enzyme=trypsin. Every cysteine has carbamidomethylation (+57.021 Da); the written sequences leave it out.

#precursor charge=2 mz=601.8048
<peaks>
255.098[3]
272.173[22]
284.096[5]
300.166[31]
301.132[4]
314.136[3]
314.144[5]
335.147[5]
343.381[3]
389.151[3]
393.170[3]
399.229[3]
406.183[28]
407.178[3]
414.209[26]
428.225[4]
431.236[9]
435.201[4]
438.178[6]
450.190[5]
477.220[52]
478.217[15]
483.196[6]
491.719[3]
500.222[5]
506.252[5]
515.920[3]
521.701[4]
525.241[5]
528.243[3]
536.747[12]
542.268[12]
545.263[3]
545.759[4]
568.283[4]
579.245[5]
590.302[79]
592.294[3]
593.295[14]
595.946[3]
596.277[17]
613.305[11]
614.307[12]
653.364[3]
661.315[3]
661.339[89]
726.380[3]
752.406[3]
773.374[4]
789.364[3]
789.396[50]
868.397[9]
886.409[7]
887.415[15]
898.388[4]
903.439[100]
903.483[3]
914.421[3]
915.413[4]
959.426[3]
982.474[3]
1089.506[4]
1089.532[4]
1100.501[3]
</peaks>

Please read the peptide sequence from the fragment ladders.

Neutral precursor mass: 1201.595 Da, from m/z 601.8048 at charge 2+.

Reading the y ions from the C-terminus, with water plus a proton (19.018) as the start:
y2 335.147: +316.129 = a mass that would fit C(+57.02) + R
y3 406.183: +71.036 = A
y4 477.220: +71.037 = A
y5 590.302: +113.082 = L/I
y6 661.339: +71.037 = A
y7 789.396: +128.057 = Q
y8 903.439: +114.043 = N
y9 1089.506: +186.067 = W
The gap from the last y ion to the whole peptide (MH+) is 113.10, which corresponds to L/I

b series from the N-terminal end, starting value H+ (1.007):
b2 300.166: +299.159 = a mass that would fit L/I + W
b3 414.209: +114.043 = N
b4 542.268: +128.059 = Q
b5 613.305: +71.037 = A
b6 726.380: +113.075 = L/I

What the steps support is LWNQALAA[gap 316.129]; they leave the rest open. Leu and Ile weigh the same, so both are written L.

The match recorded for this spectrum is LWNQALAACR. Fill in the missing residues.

316.129 = C(cam)R (calculated 316.132)
The whole peptide comes to 1201.603 Da, against 1201.595 measured.

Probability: 0.99
Fragment annotation:
272.17	a_2
300.17	b_2
314.14	internal-NQA
335.15	y_2
406.18	y_3
414.21	b_3
477.22	y_4
500.22	internal-WNQA
525.24	b_4-NH3
536.75	y_9-NH3 2+
542.27	b_4
545.26	y_9 2+
545.76	y_9 2+ iso1
590.30	y_5
593.30	prec-NH3 2+
596.28	b_5-NH3
613.31	b_5
661.34	y_6
726.38	b_6
789.40	y_7
886.41	y_8-NH3
903.44	y_8
1089.51	y_9